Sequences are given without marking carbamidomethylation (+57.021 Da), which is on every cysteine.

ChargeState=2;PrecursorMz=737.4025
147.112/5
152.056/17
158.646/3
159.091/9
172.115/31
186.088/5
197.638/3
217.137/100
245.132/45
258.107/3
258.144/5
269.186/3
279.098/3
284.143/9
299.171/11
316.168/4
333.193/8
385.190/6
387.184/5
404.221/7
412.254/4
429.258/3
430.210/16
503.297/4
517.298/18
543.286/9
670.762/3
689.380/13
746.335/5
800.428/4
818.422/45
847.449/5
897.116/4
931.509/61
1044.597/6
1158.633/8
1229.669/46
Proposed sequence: MIANLLETALQEK [0.99]
Modifications: none
Calculated mass: 1472.7909 Da
Error: -0.3 ppm
From protein: PHD-type domain-containing protein (CELE_F53H1.4, O45075)
Protein positions: 500-512
Measured neutral mass: 1472.790 Da
Peak annotations: 147.112 -> y1 | 186.088 -> internal AN | 217.137 -> a2 | 245.132 -> b2 | 258.107 -> internal QE | 258.144 -> y2-H2O | 299.171 -> internal IAN | 316.168 -> b3 | 387.184 -> y3-NH3 | 412.254 -> internal IANL | 430.210 -> b4 | 517.298 -> y4 | 689.380 -> y6 | 818.422 -> y7 | 931.509 -> y8 | 1044.597 -> y9 | 1158.633 -> y10 | 1229.669 -> y11

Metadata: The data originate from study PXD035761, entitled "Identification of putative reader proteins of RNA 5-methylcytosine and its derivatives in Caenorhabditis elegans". The material is from Caenorhabditis elegans. Recorded for this sample: material: whole worm lysate, RNA bait pulldown; time: gravid adult; medium: NGM plates with E. coli HB101. Protease used: trypsin. Spectra were acquired on Q Exactive. The software merged each recognised isotope cluster into one peak at charge 1.